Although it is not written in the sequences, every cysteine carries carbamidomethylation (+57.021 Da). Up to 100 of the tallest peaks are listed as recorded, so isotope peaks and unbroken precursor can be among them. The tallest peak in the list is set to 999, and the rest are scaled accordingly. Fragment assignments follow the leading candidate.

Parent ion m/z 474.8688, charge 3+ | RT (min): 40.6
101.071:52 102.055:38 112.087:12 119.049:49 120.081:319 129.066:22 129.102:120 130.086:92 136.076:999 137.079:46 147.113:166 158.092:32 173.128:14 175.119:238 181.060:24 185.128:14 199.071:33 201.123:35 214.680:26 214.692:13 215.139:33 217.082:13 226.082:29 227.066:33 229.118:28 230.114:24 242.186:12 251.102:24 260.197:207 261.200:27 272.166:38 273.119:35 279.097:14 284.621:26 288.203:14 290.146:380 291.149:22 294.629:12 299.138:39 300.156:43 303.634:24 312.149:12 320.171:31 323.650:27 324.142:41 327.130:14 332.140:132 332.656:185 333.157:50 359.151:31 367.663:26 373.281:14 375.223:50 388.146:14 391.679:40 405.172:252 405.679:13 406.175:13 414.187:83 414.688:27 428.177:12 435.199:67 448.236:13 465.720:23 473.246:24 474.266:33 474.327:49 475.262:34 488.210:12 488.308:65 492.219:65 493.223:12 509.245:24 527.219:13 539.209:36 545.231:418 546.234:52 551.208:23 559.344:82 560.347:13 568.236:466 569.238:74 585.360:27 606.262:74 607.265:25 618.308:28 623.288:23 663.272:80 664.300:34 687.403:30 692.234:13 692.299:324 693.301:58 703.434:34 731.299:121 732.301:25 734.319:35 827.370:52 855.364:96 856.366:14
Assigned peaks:
  175.119 y1 +R
  290.146 y2 +D
  405.172 y3 +D
  568.236 y4 +Y
  284.621 y4++
  731.299 y5 +Y
  545.231 b5
  273.119 b5++
  692.299 b6 +F
  855.364 b7 +Y
  158.092 y1-NH3
  388.146 y3-NH3
  551.208 y4-NH3
  527.219 b5-H2O
  664.300 a6
  827.370 a7
  251.102 internal YD-CO
  279.097 internal YD
  488.210 internal SRED
  102.055 imm E
  112.087 imm R-NH3
  120.081 imm F
  136.076 imm Y
  137.079 imm Y isotope
  291.149 y2 isotope
  406.175 y3 isotope
  546.234 b5 isotope
  569.238 y4 isotope
  693.301 b6 isotope
  732.301 y5 isotope
  856.366 b7 isotope
Possible peptides:
1. GSREDFYYDDR (high, 99%)
Mods: none | Chemical formula: C61H83N17O23 | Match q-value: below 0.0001 | From protein: RNA-binding protein 7 (Rbm7, Q9CQT2) | Taxon: Mus musculus | Neutral mass: 1421.585 Da | Order not shown by the fragments: G1-D5
Apparently also in the isolation window: RYDGNQQALDLK (3+, m/z 474.24): y1 147.113, y2 260.197, b2 320.171, y3 375.223, b3 435.199, y4 488.308, b4 492.219, y5 559.344, b5 606.262, y6 687.403, b6 734.319

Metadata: The origin of the sample is Mus musculus. Recorded for this sample: strain: mHippoE-2; material: hippocampal cell line lysate; extract: RNA pulldown, streptavidin-agarose, biotin elution. Digested with trypsin. MS instrument: Q Exactive HF.